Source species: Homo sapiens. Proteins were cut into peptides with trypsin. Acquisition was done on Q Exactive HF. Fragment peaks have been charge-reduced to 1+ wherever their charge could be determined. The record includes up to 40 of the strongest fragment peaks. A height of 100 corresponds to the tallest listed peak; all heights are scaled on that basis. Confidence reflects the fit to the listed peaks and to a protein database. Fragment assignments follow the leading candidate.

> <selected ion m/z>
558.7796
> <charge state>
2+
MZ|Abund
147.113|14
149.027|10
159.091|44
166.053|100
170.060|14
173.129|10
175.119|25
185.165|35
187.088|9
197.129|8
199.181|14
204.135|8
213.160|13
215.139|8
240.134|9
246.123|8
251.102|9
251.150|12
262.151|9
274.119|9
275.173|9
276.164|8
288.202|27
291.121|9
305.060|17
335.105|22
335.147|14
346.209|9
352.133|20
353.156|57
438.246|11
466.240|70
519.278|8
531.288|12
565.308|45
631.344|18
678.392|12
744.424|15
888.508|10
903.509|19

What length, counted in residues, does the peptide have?
9 residues long.

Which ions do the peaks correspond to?
166.053: y1, 352.133: y2, 353.156: b3, 466.240: b4, 565.308: b5, 678.392: b6, 335.147: b3-H2O, 438.246: a4, 185.165: internal IV-CO, 213.160: internal IV, 246.123: internal SW-CO, 251.150: internal HI, 274.119: internal SW, 159.091: immonium W

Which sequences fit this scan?
NTHIVISWM(ox)
Conf.: very strong

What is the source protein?
ADP/ATP translocase 2 (SLC25A5, P05141), residues 207 to 215.